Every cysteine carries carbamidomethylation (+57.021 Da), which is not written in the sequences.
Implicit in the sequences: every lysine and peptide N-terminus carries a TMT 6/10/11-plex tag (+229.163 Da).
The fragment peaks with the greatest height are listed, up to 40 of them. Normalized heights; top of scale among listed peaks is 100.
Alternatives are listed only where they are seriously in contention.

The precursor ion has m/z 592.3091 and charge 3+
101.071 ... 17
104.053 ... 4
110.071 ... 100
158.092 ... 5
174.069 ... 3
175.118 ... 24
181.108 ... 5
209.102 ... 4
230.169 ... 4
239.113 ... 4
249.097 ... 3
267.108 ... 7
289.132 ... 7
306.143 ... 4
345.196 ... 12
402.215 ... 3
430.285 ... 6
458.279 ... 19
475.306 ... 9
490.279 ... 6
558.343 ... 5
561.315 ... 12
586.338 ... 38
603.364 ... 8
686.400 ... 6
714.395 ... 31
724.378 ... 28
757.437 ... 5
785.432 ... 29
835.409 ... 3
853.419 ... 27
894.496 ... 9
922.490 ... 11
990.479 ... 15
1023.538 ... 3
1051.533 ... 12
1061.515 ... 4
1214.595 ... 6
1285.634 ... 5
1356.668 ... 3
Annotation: 101.07 [Q immonium] | 104.05 [M immonium] | 110.07 [H immonium] | 158.09 [y1-NH3] | 175.12 [y1] | 181.11 [int AH-CO] | 209.10 [int AH] | 230.17 [intact tag] | 239.11 [int HE-CO] | 249.10 [int HE-H2O] | 267.11 [int HE] | 289.13 [y2-NH3] | 306.14 [int YAA] | 345.20 [b1] | 402.22 [y3-NH3] | 430.29 [a2] | 458.28 [b2] | 490.28 [y4] | 558.34 [a3] | 561.32 [y5] | 586.34 [b3] | 686.40 [a4] | 714.40 [b4] | 724.38 [y6] | 757.44 [a5] | 785.43 [b5] | 835.41 [y7-H2O] | 853.42 [y7] | 894.50 [a6] | 922.49 [b6] | 990.48 [y8] | 1023.54 [a7] | 1051.53 [b7] | 1061.52 [y9] | 1214.60 [b8] | 1285.63 [b9] | 1356.67 [b10]
ID: DIQQAHEYAALMR
Conf.: 99%
PTMs: only the fixed ones
Calculated monoisotopic mass: 1773.9035 Da
Explained intensity: 96%
Cleavages seen: 11 of 12
Taxon: Nematostella vectensis
Order not fixed by the main ion series: L11-M12

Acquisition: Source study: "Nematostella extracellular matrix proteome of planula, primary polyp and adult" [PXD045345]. The sample originates from Nematostella vectensis. Sample conditions: material: decellularized mesoglea (extracellular matrix). Peptides were produced with trypsin as the protease. The mass spectrometer used for acquisition was Q Exactive.